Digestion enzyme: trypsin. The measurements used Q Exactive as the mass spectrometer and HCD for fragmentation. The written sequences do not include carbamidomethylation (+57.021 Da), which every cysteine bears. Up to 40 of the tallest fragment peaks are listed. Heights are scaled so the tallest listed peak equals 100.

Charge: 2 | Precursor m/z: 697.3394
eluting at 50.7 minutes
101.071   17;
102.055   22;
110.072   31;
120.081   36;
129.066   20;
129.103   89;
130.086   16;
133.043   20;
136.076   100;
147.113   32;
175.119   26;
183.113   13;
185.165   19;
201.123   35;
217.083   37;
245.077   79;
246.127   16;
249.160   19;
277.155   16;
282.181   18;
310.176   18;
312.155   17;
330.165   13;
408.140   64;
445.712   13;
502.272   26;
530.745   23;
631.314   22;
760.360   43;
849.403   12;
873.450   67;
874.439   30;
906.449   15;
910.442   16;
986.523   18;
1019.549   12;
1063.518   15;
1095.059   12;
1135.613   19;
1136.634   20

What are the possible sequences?
#1 DEYLLEEAQQR: secure, 99%

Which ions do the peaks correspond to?
136.076,Imm-Y
245.077,b2
873.450,y7
408.140,b3
760.360,y6
217.083,a2
175.119,y1
502.272,y4
631.314,y5
102.055,Imm-E
249.160,YL-CO internal
986.523,y8
101.071,Imm-Q
277.155,YL internal

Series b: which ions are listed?
b2 and b3.

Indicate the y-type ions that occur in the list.
y1, y4, y5, y6, y7 and y8.

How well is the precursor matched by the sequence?
m/z calculated: 697.3333. Resulting error: +8.7 ppm.